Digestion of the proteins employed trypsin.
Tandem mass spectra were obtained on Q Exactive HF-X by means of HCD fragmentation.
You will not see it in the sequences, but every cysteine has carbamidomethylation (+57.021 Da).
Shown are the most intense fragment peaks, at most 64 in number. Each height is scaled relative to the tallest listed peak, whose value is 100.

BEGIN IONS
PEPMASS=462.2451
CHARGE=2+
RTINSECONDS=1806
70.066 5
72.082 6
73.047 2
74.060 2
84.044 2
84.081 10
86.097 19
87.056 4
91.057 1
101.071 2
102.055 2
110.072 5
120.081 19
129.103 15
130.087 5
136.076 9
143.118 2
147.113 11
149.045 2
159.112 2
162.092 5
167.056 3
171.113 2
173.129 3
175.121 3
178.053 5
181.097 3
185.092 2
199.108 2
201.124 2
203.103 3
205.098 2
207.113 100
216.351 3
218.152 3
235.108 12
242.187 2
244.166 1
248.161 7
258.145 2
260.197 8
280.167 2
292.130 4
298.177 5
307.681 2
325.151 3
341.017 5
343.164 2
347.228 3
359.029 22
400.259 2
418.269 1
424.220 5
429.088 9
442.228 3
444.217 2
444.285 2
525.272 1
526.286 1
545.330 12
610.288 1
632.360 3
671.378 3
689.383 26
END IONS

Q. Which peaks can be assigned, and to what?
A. y1 +K (147.113) | y2 +T (248.161) | y3 +V (347.228) | y5 +PT (545.330) | y6 +S (632.360) | y7 +G (689.383) | b2 +SF (235.108) | b3 +G (292.130) | y1-H2O (129.103) | y1-NH3 (130.087) | y6-H2O^2+ (307.681) | y7-H2O (671.378) | a2 (207.113) | internal-PT-CO (171.113) | internal-TV-CO (173.129) | internal-PT-H2O (181.097) | internal-SP (185.092) | internal-PT (199.108) | internal-TV (201.124) | internal-FG (205.098) | internal-PTV-H2O (280.167) | internal-PTV (298.177) | internal-GSPT (343.164) | imm. P (70.066) | imm. V (72.082) | imm. T (74.060) | imm. K-NH3 (84.081) | imm. F (120.081)

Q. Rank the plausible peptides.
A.
1. SFGSPTVTK	very strong

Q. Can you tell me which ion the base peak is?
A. The peak at m/z 207.113 is the ion a2, which here means the first 2 residues (SF), charge 1+, minus CO.